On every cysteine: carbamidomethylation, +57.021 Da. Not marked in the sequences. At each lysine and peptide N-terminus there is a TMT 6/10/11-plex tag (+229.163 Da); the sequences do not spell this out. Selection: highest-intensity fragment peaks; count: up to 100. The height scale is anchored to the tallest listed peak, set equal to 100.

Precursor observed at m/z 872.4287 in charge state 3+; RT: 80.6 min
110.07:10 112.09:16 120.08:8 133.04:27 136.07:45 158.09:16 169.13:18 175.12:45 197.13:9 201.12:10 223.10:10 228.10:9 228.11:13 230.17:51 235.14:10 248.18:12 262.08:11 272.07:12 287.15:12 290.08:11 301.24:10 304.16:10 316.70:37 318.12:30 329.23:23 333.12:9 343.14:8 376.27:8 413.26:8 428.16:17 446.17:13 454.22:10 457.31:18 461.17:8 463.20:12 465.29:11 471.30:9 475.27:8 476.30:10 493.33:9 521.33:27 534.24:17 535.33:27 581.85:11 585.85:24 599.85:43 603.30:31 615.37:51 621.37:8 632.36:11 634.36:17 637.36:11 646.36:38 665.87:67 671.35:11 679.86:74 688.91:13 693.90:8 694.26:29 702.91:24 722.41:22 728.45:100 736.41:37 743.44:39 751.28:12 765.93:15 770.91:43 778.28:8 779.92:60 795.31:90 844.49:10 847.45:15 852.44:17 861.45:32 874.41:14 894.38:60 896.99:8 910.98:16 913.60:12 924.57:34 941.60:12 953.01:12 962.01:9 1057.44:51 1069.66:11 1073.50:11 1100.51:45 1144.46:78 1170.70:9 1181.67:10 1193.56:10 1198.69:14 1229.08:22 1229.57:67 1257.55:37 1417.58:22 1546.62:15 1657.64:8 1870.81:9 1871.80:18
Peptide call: VFRLPVQECLSYVTCAQCR
P(correct): 0.99
Elemental formula: C110[13C]4H184N31[15N]O32S3
Calculated monoisotopic mass: 2614.3021 Da
Intensity explained: 66%
Cleavages seen: 16 of 18
Ion assignments: b4-NH3+ 728.45, y6+ 795.31, y9+ 1144.46, b9++ 679.86, y7+ 894.38, b11++ 779.92, whole tag 230.17, b3-NH3+ 615.37, y8+ 1057.44, y1+ 175.12, imm. Y 136.07, b11-H2O++ 770.91, b8++ 599.85, b10++ 736.41, b3++ 316.70, y10+ 1257.55, b6-NH3+ 924.57, b12++ 861.45, y2-NH3+ 318.12, y5+ 694.26, imm. C(cam) 133.04, b7++ 535.33, b1+ 329.23, y11+ 1417.58, y15+ isotope 1871.80, int. PV-CO 169.13, b12-H2O++ 852.44, y4+ 534.24, b13++ 910.98, y1-NH3+ 158.09, imm. R-NH3 112.09, y12+ 1546.62, b8+ 1198.69, y3-NH3+ 446.17, b6+ 941.60, a6+ 913.60, int. EC-H2O 272.07, y3+ 463.20, b9-NH3++ 671.35, b7+ 1069.66, int. EC 290.08, int. TC 262.08, b2+ 476.30, a1+ 301.24, int. PVQE 454.22, b8-NH3+ 1181.67, int. LS 201.12, int. TCA 333.12, b6++ 471.30, y15+ 1870.81, a8+ 1170.70, int. PV 197.13, y13-NH3+ 1657.64, y6-NH3+ 778.28, b5-NH3++ 413.26, imm. F 120.08, int. TCAQ 461.17

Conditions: Organism of origin: Mus musculus. The sample: run type: fraction series; material: striatum; mixed conditions: vehicle + L-dopa and sitagliptin + L-dopa; fraction: fraction 05. Digestion protease: trypsin. Instrument used: Orbitrap Exploris 240. Fragmentation used: HCD.